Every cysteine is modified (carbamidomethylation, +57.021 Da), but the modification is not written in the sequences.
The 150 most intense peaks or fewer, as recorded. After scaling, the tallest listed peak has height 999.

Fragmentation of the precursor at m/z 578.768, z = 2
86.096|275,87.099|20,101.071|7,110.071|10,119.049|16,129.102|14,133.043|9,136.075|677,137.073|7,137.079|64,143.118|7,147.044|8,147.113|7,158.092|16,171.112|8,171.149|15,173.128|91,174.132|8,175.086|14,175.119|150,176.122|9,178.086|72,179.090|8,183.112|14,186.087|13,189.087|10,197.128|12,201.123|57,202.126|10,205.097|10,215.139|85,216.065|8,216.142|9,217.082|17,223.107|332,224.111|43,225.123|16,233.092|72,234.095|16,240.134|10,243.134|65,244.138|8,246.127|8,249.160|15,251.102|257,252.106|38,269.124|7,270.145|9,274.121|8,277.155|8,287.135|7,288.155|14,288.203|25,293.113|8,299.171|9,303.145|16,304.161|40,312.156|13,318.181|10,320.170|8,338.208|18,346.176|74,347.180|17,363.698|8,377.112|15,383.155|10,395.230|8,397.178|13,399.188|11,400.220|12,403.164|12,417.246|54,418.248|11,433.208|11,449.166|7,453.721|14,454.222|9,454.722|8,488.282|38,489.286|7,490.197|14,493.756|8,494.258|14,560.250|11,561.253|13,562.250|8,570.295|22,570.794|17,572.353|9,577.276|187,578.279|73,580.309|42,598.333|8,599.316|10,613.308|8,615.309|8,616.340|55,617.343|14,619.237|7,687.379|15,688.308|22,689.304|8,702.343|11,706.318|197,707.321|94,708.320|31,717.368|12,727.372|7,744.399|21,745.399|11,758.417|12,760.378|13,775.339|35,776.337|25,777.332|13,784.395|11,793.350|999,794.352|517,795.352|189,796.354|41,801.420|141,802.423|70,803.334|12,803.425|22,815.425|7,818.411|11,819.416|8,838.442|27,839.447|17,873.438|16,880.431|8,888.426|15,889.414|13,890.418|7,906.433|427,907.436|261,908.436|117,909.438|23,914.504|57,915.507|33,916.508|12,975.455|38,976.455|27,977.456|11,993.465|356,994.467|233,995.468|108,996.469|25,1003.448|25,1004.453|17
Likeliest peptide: YSISECLER
Match confidence: 99%
Bond coverage: 7 of 8; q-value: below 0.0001; Order taken from the database: E5-C6
Matched peaks:
y6+ 793.35
imm Y 136.08
y6+ iso1 794.35
y7+ 906.43
y8+ 993.47
a2+ 223.11
imm L/I 86.10
y7+ iso1 907.44
b2+ 251.10
y8+ iso1 994.47
y5+ 706.32
y6+ iso2 795.35
y1+ 175.12
y7+ iso2 908.44
y8+ iso2 995.47
y5+ iso1 707.32
int. SI-CO 173.13
int. LE-CO 215.14
b3-H2O+ 346.18
b2-H2O+ 233.09
int. LE 243.13
imm Y iso1 137.08
int. SI 201.12
y3+ 417.25
a2+ iso1 224.11
y6+ iso3 796.35
y2+ 304.16
b2+ iso1 252.11
y8-H2O+ 975.46
y6-H2O+ 775.34
y5+ iso2 708.32
y8-H2O+ iso1 976.46
y8+ iso3 996.47
y6-H2O+ iso1 776.34
y7+ iso3 909.44
y5-H2O+ 688.31
imm L/I iso1 87.10
int. SE 217.08
b3-H2O+ iso1 347.18
y1-NH3+ 158.09
b2-H2O+ iso1 234.10
int. LE-H2O 225.12
int. SEC 377.11
y7-H2O+ 888.43
int. SIS 288.16
int. ISEC 490.20
int. SI-H2O 183.11
y7++ 453.72
y6++ 397.18
y7-NH3+ 889.41
int. ECL 403.16
y3-NH3+ 400.22
b4-H2O+ 433.21
y3+ iso1 418.25
y4-NH3+ 560.25
y8-H2O+ iso2 977.46
int. SE-CO 189.09
int. SI iso1 202.13
y1+ iso1 176.12
y7++ iso1 454.22
int. LE-CO iso1 216.14
imm C(cam) 133.04
int. SIS-H2O 270.15
int. CL-CO 246.13
int. SI-CO iso1 174.13
y7++ iso2 454.72
int. CL 274.12
int. LE iso1 244.14
y7-NH3+ iso1 890.42
y2-NH3+ 287.14
Probably co-isolated: QGVDADINGLR, charge 2, m/z 579.30; its peaks: b2+ 186.09, y2+ 288.20, y5+ 572.35, y6+ 687.38, y7+ 758.42, y8+ 873.44

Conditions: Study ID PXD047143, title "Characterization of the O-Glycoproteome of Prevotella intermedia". Material from Prevotella intermedia ATCC 25611 = DSM 20706 was analysed. Digestion: trypsin. Analysis was carried out on Orbitrap Fusion Lumos.